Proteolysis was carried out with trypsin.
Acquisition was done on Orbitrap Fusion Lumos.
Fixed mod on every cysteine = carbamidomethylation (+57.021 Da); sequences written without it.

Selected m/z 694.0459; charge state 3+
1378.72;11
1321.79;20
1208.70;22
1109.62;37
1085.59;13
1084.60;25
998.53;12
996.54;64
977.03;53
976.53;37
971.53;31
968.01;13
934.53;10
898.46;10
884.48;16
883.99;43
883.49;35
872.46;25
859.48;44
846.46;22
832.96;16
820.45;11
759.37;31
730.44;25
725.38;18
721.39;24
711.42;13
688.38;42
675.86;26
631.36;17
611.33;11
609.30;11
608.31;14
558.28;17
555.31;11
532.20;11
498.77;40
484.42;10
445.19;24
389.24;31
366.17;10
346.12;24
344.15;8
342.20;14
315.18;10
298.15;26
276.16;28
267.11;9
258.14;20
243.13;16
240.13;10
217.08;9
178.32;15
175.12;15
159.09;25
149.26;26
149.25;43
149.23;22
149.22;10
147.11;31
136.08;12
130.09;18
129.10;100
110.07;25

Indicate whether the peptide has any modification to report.
The answer is no.

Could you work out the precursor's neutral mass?
2079.116 Da = 3 × (m/z − 1.00728).

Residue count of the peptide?
It contains 17 residues.

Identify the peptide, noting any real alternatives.
- KWTDEVLVLHEVLEIEK [confident]

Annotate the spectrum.
110.07: Imm-H; 129.10: y1-H2O; 130.09: y1-NH3; 147.11: y1; 159.09: Imm-W; 217.08: internal TD; 243.13: internal LE; 258.14: y2-H2O; 267.11: internal HE; 276.16: y2; 298.15: b2-NH3; 315.18: b2; 342.20: internal EVL; 344.15: internal DEV; 346.12: internal TDE; 389.24: y3; 445.19: internal TDEV; 498.77: y8++; 555.31: y9++; 611.33: b10++; 631.36: y5; 675.86: b11++; 688.38: precursor-NH3+++; 725.38: b12++; 730.44: y6; 759.37: b6; 832.96: y14++; 846.46: b14++; 859.48: y7; 872.46: b7; 883.49: y15++; 883.99: y15++ 13C; 968.01: y16-NH3++; 971.53: b8; 976.53: y16++; 977.03: y16++ 13C; 996.54: y8; 1084.60: b9; 1109.62: y9; 1208.70: y10; 1321.79: y11

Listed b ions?
b2, b6, b7, b8, b9, b10, b11, b12 and b14.

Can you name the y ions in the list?
y1, y2, y3, y5, y6, y7, y8, y9, y10, y11, y14, y15 and y16.

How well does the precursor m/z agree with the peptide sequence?
-4.5 ppm, based on a calculated m/z of 694.0490.